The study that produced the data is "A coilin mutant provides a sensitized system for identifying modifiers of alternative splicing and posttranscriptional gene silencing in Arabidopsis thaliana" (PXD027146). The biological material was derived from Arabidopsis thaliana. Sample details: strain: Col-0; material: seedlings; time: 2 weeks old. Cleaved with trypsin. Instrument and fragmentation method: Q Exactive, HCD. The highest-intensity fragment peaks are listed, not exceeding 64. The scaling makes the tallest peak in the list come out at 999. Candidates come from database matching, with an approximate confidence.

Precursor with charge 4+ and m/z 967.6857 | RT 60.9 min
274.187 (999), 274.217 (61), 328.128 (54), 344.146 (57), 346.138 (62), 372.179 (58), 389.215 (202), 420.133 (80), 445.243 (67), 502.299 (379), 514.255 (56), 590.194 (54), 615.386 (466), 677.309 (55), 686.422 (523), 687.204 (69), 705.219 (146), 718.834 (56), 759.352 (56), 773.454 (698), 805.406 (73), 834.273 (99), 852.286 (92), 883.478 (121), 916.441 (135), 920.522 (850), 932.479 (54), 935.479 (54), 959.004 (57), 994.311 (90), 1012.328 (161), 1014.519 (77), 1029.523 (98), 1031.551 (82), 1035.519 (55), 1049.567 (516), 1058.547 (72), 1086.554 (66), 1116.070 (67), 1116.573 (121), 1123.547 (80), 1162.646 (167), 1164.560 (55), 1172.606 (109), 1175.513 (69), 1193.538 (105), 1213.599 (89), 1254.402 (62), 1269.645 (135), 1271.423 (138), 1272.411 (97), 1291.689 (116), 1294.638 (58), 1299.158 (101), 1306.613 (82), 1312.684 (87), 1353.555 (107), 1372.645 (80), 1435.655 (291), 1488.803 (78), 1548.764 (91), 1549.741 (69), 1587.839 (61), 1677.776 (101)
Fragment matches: 274.19 (y2), 372.18 (internal EIE), 389.22 (y3), 502.30 (y4), 514.26 (internal PDTSL), 590.19 (b5), 615.39 (y5), 686.42 (y6), 687.20 (b6-H2O), 705.22 (b6), 773.45 (y7), 834.27 (b7-H2O), 852.29 (b7), 920.52 (y8), 994.31 (b8-H2O), 1012.33 (b8), 1031.55 (y9-H2O), 1049.57 (y9), 1162.65 (y10), 1254.40 (b10-NH3), 1271.42 (b10), 1291.69 (y11), 1299.16 (y23++), 1353.56 (b23++)
Proposed sequence: TEEDDDFC(cam)MQPDTSLYKEDGSLEIEFSALLDVR
ID confidence: 0.90
Modified residues: carbamidomethylation on C8 | Molecular formula: C165H251N39O64S2 | Precursor mass error: +2.9 ppm | Share of listed intensity explained: 65% | Cleavages seen: 15 of 32 | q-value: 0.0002 | From protein: Coilin (COIL, Q8RWK8) | Protein positions: 473-505 | Species: Arabidopsis thaliana | Observed mass: 3866.714 Da | Order not shown by the fragments: T1-D5, M9-Q10, P11-L22, V32-R33